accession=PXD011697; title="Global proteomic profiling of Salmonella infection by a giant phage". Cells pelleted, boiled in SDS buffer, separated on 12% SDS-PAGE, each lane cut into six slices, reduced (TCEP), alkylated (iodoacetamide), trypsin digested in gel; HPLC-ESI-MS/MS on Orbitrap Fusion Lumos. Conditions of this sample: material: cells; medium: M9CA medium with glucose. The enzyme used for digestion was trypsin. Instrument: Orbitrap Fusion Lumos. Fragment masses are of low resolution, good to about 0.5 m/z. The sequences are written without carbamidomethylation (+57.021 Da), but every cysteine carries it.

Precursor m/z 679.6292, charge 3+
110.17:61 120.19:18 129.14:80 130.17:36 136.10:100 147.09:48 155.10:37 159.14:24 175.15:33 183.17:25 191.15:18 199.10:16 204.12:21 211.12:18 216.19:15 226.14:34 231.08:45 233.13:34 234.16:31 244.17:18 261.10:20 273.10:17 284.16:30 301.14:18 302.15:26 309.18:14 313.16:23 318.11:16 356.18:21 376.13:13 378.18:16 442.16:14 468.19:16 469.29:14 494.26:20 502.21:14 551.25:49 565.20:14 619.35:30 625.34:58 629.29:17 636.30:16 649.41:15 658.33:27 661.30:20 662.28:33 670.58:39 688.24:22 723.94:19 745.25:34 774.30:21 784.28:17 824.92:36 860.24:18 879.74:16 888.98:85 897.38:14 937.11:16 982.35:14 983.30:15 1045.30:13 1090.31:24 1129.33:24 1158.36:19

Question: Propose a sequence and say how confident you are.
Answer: YPGATTMWSCHGHGPYSK
Confidence in the match: very strong, 99%
Could also be: none in contention

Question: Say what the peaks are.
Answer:
147.09,y1
234.16,y2
199.10,y3²⁺
494.26,y4
551.25,y5
688.24,y6
745.25,y7
1129.33,y10
565.20,y10²⁺
658.33,y11²⁺
723.94,y12²⁺
774.30,y13²⁺
824.92,y14²⁺
860.24,y15²⁺
888.98,y16²⁺
625.34,y17³⁺
261.10,b2
318.11,b3
129.14,y1-H2O
216.19,y2-H2O
649.41,y11-H2O²⁺
233.13,a2
937.11,b17-H2O²⁺ or y17²⁺
110.17,imm H
136.10,imm Y
159.14,imm W